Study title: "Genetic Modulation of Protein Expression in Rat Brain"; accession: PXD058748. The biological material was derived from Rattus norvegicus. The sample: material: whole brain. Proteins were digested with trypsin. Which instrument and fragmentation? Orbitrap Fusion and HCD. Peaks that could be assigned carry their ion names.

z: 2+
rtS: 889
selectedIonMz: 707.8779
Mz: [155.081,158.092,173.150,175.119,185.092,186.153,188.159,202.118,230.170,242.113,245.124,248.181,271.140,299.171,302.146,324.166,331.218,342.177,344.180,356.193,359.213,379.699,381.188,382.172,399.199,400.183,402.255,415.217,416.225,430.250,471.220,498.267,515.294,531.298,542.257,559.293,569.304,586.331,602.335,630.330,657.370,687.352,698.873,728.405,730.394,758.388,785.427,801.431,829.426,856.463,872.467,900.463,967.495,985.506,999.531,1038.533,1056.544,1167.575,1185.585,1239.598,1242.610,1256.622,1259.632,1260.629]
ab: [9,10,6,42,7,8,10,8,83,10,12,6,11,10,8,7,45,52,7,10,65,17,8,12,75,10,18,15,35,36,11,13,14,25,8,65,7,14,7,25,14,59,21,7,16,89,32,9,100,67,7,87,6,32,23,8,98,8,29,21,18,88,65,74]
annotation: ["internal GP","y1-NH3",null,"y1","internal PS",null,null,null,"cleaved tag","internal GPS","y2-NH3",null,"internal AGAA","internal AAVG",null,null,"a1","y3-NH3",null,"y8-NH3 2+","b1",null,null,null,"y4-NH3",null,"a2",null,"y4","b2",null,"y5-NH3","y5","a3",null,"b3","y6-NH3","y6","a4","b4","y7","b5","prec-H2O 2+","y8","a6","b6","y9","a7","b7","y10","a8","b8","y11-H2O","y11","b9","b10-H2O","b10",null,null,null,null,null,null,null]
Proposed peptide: [TMT6plex]-EAEAGAAAVGPSR - 0.99
Modifications: a TMT 6/10/11-plex tag on the N-terminus
Precursor error: -0.2 ppm
Explained intensity: 76%
Cleavages seen: 11 of 12
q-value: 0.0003
Protein's organism: Rattus norvegicus